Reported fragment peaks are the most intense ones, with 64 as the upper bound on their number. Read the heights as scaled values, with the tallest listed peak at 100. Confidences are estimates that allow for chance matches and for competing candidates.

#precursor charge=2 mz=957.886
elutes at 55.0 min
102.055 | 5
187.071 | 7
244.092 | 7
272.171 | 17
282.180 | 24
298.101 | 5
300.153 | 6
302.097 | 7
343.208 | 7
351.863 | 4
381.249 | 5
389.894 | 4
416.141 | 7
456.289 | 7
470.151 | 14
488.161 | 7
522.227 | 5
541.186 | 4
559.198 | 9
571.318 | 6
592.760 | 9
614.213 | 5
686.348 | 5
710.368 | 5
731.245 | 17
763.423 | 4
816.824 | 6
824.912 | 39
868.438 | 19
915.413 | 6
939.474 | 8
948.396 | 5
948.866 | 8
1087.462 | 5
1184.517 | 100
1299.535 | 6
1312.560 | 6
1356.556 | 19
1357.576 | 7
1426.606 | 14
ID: GDEGEAGDPGDDNN[Deamidated]DIAPR (highly likely)
Mods: deamidation on N14
Molecular formula: C74H111N23O37
Calculated monoisotopic mass: 1913.7511 Da
Protein: Collagen alpha-1(VI) chain (COL6A1, P12109)
Species: Homo sapiens
Order not fixed by the main ion series: G1-E3, G4-E5, G10-D11, D12-N13, P18-R19
Explained peaks: 102.06 -> imm E, 187.07 -> internal EG, 244.09 -> internal AGD, 272.17 -> y2, 282.18 -> internal IAP, 300.15 -> internal DIA, 302.10 -> b3, 343.21 -> y3, 456.29 -> y4, 470.15 -> b5-H2O, 488.16 -> b5, 541.19 -> b6-H2O, 559.20 -> b6, 571.32 -> y5, 592.76 -> y11++, 686.35 -> y6, 731.25 -> b8, 915.41 -> y8, 948.87 -> prec-H2O++, 1087.46 -> y10, 1184.52 -> y11, 1299.54 -> y12, 1356.56 -> y13

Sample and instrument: The sample analysed here came from Homo sapiens. Proteins were cut into peptides with trypsin. Spectra were acquired by HCD fragmentation.